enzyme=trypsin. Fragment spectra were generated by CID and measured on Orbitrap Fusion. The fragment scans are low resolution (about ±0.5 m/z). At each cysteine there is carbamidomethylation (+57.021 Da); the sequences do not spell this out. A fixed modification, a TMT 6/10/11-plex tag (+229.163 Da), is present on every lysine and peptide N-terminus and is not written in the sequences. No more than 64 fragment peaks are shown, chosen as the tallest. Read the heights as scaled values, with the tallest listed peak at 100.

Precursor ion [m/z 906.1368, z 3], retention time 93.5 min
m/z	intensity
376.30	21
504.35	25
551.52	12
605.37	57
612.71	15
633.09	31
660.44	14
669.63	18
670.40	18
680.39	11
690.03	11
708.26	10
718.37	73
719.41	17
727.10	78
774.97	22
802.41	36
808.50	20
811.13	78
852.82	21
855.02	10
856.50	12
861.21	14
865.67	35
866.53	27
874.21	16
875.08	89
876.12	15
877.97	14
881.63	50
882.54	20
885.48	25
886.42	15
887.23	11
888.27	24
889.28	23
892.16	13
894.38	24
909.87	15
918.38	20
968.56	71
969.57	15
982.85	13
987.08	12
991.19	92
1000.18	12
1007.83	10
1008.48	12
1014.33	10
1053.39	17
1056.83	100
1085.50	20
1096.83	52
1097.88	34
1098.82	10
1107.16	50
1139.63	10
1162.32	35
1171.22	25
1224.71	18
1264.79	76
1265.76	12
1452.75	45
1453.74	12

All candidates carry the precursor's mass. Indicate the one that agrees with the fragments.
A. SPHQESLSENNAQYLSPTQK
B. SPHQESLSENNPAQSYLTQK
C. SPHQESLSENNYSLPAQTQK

Candidate B.

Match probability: 0.99
Fragment annotation: [(376.30, "y1"), (504.35, "y2"), (605.37, "y3"), (718.37, "y4"), (881.63, "y5"), (968.56, "y6"), (1096.83, "y7"), (1264.79, "y9"), (633.09, "y9(2+)"), (690.03, "y10(2+)"), (855.02, "y13(2+)"), (808.50, "b5"), (1008.48, "b7"), (1224.71, "b9"), (1452.75, "b11"), (727.10, "b11(2+)"), (811.13, "b13(2+)"), (875.08, "b14(2+)"), (918.38, "b15(2+)"), (1000.18, "b16(2+)"), (1056.83, "b17(2+)"), (1107.16, "b18(2+)"), (1171.22, "b19(2+)"), (991.19, "b16-H2O(2+)"), (1162.32, "b19-H2O(2+)"), (719.41, "y4+i"), (882.54, "y5+i"), (969.57, "y6+i"), (1097.88, "y7+i"), (1265.76, "y9+i"), (1453.74, "b11+i")]